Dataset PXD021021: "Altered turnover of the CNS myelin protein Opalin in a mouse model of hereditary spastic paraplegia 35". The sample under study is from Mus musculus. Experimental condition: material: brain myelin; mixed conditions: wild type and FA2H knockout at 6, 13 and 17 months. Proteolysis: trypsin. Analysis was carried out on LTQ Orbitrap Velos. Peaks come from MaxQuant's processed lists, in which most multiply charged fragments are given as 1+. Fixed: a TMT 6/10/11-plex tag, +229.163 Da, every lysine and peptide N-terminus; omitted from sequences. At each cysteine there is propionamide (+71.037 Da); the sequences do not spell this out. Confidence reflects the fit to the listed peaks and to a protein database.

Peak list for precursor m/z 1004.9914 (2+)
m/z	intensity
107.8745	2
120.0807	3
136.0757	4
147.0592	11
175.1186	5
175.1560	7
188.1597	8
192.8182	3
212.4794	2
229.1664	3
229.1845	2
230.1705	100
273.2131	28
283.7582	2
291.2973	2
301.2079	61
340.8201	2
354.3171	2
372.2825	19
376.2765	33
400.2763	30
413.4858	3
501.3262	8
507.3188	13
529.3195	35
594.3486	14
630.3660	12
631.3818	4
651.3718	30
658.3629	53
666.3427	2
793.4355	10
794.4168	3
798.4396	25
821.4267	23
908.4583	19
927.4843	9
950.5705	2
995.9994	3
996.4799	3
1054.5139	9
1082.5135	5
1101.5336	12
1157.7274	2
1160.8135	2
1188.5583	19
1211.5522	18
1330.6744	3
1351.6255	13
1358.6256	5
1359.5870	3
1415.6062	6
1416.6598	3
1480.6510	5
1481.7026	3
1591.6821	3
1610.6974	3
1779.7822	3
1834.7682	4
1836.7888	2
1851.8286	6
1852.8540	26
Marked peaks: intact tag 230.1705, b(1) 301.2079, b(4) 658.3629, b(3) 529.3195, y(1) 376.2765, b(2) 400.2763, y(4) 651.3718, a(1) 273.2131, y(5) 798.4396, b(5) 821.4267, b(6) 908.4583, a(2) 372.2825, y(8) 1188.5583, b(8) 1211.5522, y(3) 594.3486, y(9) 1351.6255, y(2) 507.3188, a(4) 630.3660, y(7) 1101.5336, a(5) 793.4355, y(6) 927.4843, a(7) 1054.5139, a(3) 501.3262, b(7) 1082.5135, b(9) 1358.6256, imm Y 136.0757, imm F 120.0807, precursor-17^2 996.4799
Assignment: AVEEYSCEFGSMK
Match probability: 0.99
Modified residues: only the fixed ones
Elemental formula: C82[13C]8H139N17[15N]2O28S2
Calculated mass: 2007.9687 Da
Error: -0.2 ppm
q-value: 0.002
Protein match: Solute carrier family 25 member 3 (Slc25a3, Q8VEM8)
Organism: Mus musculus
Measured neutral mass: 2007.968 Da
Cleavage: one end was not made by the enzyme
Residues whose order the peaks leave open: none